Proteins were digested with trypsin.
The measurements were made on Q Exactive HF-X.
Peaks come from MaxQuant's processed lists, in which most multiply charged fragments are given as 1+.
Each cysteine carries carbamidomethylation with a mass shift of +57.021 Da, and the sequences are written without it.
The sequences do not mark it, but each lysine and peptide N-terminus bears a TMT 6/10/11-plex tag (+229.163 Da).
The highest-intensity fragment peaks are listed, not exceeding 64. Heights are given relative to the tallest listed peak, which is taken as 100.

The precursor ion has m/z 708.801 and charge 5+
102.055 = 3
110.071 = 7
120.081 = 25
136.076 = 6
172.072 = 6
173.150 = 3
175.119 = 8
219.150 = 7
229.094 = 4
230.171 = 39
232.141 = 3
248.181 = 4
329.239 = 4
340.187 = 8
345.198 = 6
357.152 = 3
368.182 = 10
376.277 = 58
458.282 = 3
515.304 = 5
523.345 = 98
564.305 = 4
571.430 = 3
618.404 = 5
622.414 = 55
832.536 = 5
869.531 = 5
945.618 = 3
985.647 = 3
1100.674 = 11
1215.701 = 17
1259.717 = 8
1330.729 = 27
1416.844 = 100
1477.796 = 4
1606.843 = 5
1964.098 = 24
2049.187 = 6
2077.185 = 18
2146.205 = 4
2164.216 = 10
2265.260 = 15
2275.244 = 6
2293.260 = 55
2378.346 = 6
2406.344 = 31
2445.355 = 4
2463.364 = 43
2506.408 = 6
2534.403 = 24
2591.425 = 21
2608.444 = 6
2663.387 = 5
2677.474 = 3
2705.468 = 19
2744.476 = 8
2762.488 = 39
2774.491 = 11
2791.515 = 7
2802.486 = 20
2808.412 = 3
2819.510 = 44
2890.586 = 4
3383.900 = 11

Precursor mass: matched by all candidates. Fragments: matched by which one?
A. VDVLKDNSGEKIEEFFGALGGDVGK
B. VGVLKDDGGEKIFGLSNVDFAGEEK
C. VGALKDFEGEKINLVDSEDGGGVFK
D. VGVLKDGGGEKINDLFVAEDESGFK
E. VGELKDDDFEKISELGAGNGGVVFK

VGELKDDDFEKISELGAGNGGVVFK, option E. How many b and y ions match? 2 for A, 2 for B, 4 for C, 3 for D and 22 for E.

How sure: secure, 99%
Fragment assignments: 102.055 immonium E; 120.081 immonium F; 172.072 int GN; 229.094 int GNG; 230.171 cleaved tag; 329.239 b1; 376.277 y1; 515.304 b3; 523.345 y2; 622.414 y3; 985.647 b5; 1100.674 b6; 1215.701 b7; 1330.729 b8; 1477.796 b9; 1606.843 b10; 1964.098 b11; 2049.187 a12; 2077.185 b12; 2146.205 b13-H2O; 2164.216 b13; 2265.260 a14; 2275.244 b14-H2O; 2293.260 b14; 2378.346 a15; 2406.344 b15; 2445.355 b16-H2O; 2463.364 b16; 2506.408 a17; 2534.403 b17; 2591.425 b18; 2677.474 a19; 2705.468 b19; 2744.476 b20-H2O; 2762.488 b20; 2791.515 a21; 2802.486 b21-NH3; 2819.510 b21